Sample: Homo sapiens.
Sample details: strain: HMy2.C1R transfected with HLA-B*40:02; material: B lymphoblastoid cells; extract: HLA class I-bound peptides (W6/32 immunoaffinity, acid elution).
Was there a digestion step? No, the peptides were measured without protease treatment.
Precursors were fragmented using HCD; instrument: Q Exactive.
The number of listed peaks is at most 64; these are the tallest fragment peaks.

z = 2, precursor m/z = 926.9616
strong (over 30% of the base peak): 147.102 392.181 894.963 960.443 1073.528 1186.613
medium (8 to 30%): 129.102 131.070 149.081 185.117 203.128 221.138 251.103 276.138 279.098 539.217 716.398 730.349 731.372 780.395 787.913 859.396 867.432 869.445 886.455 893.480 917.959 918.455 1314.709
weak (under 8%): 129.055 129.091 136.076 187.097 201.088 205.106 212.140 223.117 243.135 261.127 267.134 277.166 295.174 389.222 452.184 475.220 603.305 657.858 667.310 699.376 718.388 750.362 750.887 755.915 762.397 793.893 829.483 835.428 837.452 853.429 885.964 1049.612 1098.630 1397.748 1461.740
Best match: DYLM(+15.99)KILTERGYSFT 0.99
Monoisotopic mass: 1851.9077 Da | Bond coverage: 11 of 14 | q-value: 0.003 | Observed mass: 1851.909 Da
Identified fragments:
ion	m/z
imm Y	136.08
a2+	251.10
internal LM(+15.99)	261.13
y2+	267.13
internal M(+15.99)K	276.14
b2+	279.10
internal LM(+15.99)K	389.22
b3+	392.18
b4-CH4SO+	475.22
b4+	539.22
y11++	657.86
b5+	667.31
y12-CH4SO++	699.38
b6-CH4SO+	716.40
y6+	730.35
y12++	731.37
y13-CH4SO++	755.92
b6+	780.40
y13++	787.91
b13++	793.89
b7-CH4SO+	829.48
y14-CH4SO++	837.45
y7+	859.40
b14++	867.43
y14++	869.45
b7+	893.48
p-CH4SO++	894.96
p-H2O++	917.96
p-NH3++	918.46
y8+	960.44
y9+	1073.53
y10+	1186.61
y11+	1314.71
y12-CH4SO+	1397.75
y12+	1461.74